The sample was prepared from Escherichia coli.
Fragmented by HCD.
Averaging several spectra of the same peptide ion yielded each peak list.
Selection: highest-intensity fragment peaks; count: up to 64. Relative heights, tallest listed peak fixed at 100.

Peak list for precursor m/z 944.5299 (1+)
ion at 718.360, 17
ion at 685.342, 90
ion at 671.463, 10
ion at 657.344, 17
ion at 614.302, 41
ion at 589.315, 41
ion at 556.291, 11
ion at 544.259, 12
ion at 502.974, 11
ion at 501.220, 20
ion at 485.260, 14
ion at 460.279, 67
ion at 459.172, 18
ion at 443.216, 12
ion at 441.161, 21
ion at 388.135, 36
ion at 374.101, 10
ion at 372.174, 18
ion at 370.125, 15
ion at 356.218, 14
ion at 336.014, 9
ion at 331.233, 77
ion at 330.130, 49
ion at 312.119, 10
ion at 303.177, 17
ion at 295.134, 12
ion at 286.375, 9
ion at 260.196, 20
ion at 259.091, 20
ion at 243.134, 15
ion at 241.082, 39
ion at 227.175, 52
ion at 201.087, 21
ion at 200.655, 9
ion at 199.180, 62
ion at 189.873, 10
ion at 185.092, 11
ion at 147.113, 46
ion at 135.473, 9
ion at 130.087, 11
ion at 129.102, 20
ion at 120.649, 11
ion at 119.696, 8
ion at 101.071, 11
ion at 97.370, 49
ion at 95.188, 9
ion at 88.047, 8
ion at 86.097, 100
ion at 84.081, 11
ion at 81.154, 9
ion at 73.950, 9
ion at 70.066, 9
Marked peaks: 84.081 -> K-NH3 immonium, 86.097 -> L/I immonium, 129.102 -> y1-H2O, 147.113 -> y1, 199.180 -> a2, 201.087 -> internal EA, 227.175 -> b2, 241.082 -> internal EE-H2O, 243.134 -> internal IE, 259.091 -> internal EE, 260.196 -> y2, 312.119 -> internal EEA-H2O, 330.130 -> internal EEA, 331.233 -> y3, 356.218 -> b3, 370.125 -> internal EEE-H2O, 372.174 -> internal IEE, 388.135 -> internal EEE, 443.216 -> internal EEAL, 459.172 -> internal EEEA, 460.279 -> y4, 485.260 -> b4, 501.220 -> internal IEEE, 589.315 -> y5, 614.302 -> b5, 657.344 -> a6, 685.342 -> b6, 718.360 -> y6
Candidate peptides: {"LIEEEALK": "99%"}
Formula: C42H73N9O15; Monoisotopic mass: 943.5226 Da; Bonds covered: 6 of 7; Protein: Ribonuclease E (rne, P21513); Protein positions: 426-433; Order not fixed by the main ion series: none